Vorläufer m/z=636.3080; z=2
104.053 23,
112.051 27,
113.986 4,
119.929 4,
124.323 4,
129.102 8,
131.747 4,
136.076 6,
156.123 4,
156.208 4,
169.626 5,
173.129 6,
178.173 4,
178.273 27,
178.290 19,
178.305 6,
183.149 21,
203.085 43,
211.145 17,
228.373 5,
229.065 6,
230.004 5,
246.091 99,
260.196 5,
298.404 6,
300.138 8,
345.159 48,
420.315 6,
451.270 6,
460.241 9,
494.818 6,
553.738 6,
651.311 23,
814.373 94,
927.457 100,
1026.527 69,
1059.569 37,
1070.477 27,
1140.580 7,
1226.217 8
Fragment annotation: y5 651.311, y6 814.373, y7 927.457, y8 1026.527, b2 246.091, b3 345.159, y1-H2O 129.102, b2-NH3 229.065, immonium M 104.053, immonium Y 136.076
Putative peptide: MNVLYNNFEK, 99%
Modified residues: none | Monoisotopic mass: 1270.6016 Da | Precursor error: -0.1 ppm | Share of listed intensity explained: 58% | Bonds covered: 4 of 9 | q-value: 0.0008 | Neutral mass: 1270.601 Da | Residues whose order the peaks leave open: M1-N2, N6-K10

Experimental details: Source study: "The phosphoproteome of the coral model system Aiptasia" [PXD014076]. Origin (species): Exaiptasia diaphana. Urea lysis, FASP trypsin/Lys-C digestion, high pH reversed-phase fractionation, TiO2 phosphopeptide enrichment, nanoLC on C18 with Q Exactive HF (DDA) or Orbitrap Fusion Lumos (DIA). Sample conditions: material: whole anemones; extract: TiO2 phosphopeptide enrichment after high pH fractionation. The enzyme used for digestion was trypsin. Charge deconvolution was applied to those fragments whose charge was readable.